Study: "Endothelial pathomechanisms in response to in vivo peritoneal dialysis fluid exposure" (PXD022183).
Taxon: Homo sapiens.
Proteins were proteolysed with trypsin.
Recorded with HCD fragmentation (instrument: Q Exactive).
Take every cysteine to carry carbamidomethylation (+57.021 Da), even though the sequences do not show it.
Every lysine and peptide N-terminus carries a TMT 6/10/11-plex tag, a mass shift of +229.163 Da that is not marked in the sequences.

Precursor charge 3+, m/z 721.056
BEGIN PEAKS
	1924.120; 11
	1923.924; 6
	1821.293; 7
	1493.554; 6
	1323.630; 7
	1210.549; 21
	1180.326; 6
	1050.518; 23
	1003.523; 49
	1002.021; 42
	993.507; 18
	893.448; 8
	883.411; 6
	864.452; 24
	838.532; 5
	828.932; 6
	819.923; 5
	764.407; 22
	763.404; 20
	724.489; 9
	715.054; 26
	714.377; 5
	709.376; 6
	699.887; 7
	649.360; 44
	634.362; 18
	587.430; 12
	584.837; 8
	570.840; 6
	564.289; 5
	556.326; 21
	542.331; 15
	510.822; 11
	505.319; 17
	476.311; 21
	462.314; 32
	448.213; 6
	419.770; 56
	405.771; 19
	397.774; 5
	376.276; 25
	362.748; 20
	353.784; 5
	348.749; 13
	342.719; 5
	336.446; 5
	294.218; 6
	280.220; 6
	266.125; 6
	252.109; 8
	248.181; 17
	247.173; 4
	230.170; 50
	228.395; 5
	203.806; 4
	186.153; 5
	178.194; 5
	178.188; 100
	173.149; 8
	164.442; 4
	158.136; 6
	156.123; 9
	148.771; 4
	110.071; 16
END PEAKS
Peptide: KHNLCGETEEEK
Chance of being right: 0.99
Alternatives: none in contention
PTMs: only the fixed ones | Bond coverage: 11 of 11 | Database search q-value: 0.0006 | Order taken from the database: none
Matched peaks:
419.770 → b3++
230.170 → intact tag
649.360 → b7++
715.054 → p-H2O+++
376.276 → y1+
864.452 → y5+
1050.518 → y7+
764.407 → b9++
556.326 → b5++
1210.549 → y8+
476.311 → b4++
763.404 → y4+
362.748 → b2++
634.362 → y3+
505.319 → y2+
110.071 → H immonium
587.430 → b1+
724.489 → b2+
252.109 → internal-HN
584.837 → b6++
893.448 → b11++
699.887 → b8++
1323.630 → y9+
828.932 → b10++
294.218 → b1++
838.532 → b3+
819.923 → b10-H2O++